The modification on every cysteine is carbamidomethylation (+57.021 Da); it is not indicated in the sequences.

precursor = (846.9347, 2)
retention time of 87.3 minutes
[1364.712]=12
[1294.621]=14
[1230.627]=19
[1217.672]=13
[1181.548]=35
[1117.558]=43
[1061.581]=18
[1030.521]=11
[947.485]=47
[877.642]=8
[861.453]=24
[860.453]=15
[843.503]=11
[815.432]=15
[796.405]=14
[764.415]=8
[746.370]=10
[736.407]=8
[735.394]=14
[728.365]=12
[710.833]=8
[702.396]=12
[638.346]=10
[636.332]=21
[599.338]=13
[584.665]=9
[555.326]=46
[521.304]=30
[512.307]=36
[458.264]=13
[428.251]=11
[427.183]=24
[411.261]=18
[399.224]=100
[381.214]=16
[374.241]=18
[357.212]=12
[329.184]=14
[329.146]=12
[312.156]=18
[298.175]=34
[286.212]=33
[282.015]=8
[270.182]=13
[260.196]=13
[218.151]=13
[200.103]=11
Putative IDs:
1. TPK[Lactyl]ISM[Oxidation]PDVDFNLK [75%]
Fragment assignments: 260.196 = y2+ | 374.241 = y3+ | 521.304 = y4+ | 636.332 = y5+ | 735.394 = y6+ | 947.485 = y8+ | 1181.548 = y10+ | 1294.621 = y11+ | 796.405 = y13++ | 399.224 = b3+ | 512.307 = b4+ | 599.338 = b5+ | 746.370 = b6+ | 357.212 = y3-NH3+ | 1030.521 = y9-CH4SO+ | 1230.627 = y11-CH4SO+ | 381.214 = b3-H2O+ | 728.365 = b6-H2O+ | 270.182 = internal PK[Lactyl]-CO | 298.175 = internal PK[Lactyl] | 312.156 = internal PDV | 411.261 = internal PK[Lactyl]I | 427.183 = internal PDVD

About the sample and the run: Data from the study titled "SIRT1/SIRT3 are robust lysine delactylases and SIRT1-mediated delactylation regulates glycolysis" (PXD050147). Derived from Homo sapiens. Sample details: strain: HepG2; material: cells; health: hepatoblastoma; genotype: SIRT1 knockout; extract: lysine lactylation peptide enrichment (pan anti-Kla). The proteins were cleaved with trypsin. MS instrument: Q Exactive HF | fragmentation: HCD.